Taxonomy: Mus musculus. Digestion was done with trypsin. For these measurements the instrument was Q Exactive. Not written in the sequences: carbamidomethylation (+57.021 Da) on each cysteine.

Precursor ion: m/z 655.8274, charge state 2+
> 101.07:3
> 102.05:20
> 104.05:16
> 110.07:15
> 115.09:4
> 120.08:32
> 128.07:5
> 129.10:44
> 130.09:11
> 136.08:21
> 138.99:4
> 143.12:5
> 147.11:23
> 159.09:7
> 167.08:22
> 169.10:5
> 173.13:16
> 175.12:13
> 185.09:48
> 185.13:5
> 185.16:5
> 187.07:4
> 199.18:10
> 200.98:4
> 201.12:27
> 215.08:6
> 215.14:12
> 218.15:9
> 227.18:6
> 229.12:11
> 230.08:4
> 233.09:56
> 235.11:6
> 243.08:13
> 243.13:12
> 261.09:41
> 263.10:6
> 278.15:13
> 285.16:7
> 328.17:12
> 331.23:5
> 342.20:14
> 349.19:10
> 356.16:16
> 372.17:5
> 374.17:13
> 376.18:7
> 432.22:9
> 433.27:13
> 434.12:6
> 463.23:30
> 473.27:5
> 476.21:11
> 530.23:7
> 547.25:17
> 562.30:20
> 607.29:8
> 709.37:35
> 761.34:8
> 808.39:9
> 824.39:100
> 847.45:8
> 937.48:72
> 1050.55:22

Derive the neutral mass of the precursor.
By the relation M = (m/z − 1.00728) × 2, M is 1309.640 Da.

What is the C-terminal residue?
Lysine [K].

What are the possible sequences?
EMLLDFVNAMK, 0.99

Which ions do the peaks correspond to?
[(102.05, "a1"), (104.05, "immonium M"), (120.08, "immonium F"), (129.10, "y1-H2O"), (130.09, "y1-NH3"), (147.11, "y1"), (199.18, "internal LL-CO"), (201.12, "internal LD-CO"), (227.18, "internal LL"), (229.12, "internal LD"), (233.09, "a2"), (235.11, "internal DF-CO"), (243.08, "b2-H2O"), (261.09, "b2"), (263.10, "internal DF"), (278.15, "y2"), (285.16, "internal VNA"), (342.20, "internal LLD"), (349.19, "y3"), (356.16, "b3-H2O"), (374.17, "b3"), (376.18, "internal LDF"), (432.22, "internal FVNA"), (463.23, "y4"), (476.21, "internal DFVN"), (562.30, "y5"), (709.37, "y6"), (824.39, "y7"), (937.48, "y8"), (1050.55, "y9")]

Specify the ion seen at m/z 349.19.
The peak at m/z 349.19 is y3: the last 3 residues (AMK), charge 1+.